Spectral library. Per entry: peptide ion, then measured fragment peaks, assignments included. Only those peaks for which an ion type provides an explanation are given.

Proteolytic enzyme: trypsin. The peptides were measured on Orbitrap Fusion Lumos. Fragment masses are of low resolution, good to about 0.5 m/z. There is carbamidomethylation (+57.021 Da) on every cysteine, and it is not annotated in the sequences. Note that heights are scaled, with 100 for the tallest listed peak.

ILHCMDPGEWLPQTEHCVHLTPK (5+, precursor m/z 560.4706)
104.0=4 immonium M|110.1=45 immonium H|
129.1=16 y_1-H2O|147.1=18 y_1|
159.1=100 immonium W|199.1=13 a_2|
226.1=45 y_2-H2O|244.2=86 y_2|
327.2=12 y_3-H2O|345.2=21 y_3|
364.2=39 b_3|462.9=12 b_8++|
483.2=68 y_12+++|496.3=29 y_8++ or a_4|
524.2=14 b_4|595.3=13 y_5|
611.5=37 y_10++|723.8=36 y_12++|
770.2=49 b_6|789.3=7 b_13++|
854.4=10 y_7|855.4=7 y_7 isotope|
924.3=5 b_8|991.4=4 y_8
Probability correct: 99%

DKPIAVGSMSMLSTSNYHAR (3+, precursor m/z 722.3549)
104.1=26 immonium M|110.1=17 immonium H|
157.1=9 y_1-H2O|171.0=6 b_3++|
175.1=34 y_1|244.1=41 b_2|
246.1=28 y_2|383.2=55 y_3|
546.3=33 y_4|624.3=20 b_6|
747.3=47 y_6|748.3=21 y_6 isotope|
771.4=18 y_14++|848.4=70 y_7|
849.4=10 y_7 isotope|856.4=15 y_16++|
899.4=26 b_9|904.1=7 y_17-H2O++|
935.3=100 y_8|936.4=22 y_8 isotope
Probability correct: 99%